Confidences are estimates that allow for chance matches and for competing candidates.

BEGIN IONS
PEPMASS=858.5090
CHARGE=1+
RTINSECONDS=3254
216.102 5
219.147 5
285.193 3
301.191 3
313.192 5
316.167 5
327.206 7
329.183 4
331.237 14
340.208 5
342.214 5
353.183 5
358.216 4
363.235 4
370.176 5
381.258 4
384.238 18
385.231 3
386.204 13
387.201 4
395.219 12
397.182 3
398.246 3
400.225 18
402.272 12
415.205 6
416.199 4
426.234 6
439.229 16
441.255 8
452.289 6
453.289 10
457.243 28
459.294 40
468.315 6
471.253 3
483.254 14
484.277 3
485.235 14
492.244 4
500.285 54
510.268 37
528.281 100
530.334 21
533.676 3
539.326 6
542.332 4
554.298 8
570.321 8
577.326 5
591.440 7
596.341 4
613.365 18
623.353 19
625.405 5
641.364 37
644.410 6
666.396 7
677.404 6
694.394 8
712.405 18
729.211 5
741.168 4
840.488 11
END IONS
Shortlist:
1. SGALAGALAK	99%
Modified residues: none; Elemental formula: C37H67N11O12; Calculated mass: 857.4971 Da; Explained intensity: 63%; Cleavages seen: 7 of 9; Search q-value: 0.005; Protein: Mitochondrial coenzyme A transporter SLC25A42 (SLC25A42, Q86VD7); Order taken from the database: S1-A3
Ions assigned: 216.102 b3 | 301.191 a4 | 313.192 int GALA | 329.183 b4 | 331.237 y3 | 400.225 b5 | 402.272 y4 | 439.229 b6-H2O | 457.243 b6 | 459.294 y5 | 500.285 a7 | 510.268 b7-H2O | 528.281 b7 | 530.334 y6 | 613.365 a8 | 623.353 b8-H2O | 641.364 b8 | 694.394 b9-H2O | 712.405 b9 | 840.488 parent-H2O

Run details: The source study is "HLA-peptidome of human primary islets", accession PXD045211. The sample material stems from Homo sapiens. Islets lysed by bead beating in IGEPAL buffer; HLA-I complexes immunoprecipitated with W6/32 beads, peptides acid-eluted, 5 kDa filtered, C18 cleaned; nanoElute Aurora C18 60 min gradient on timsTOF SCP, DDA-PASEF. Sample details: material: pancreatic islets; clinical group: non-diabetic donor; treatment: none (untreated); extract: HLA class I-bound peptides (W6/32 immunoprecipitation). Sample preparation did not include digestion with a protease. For these measurements the instrument was timsTOF SCP.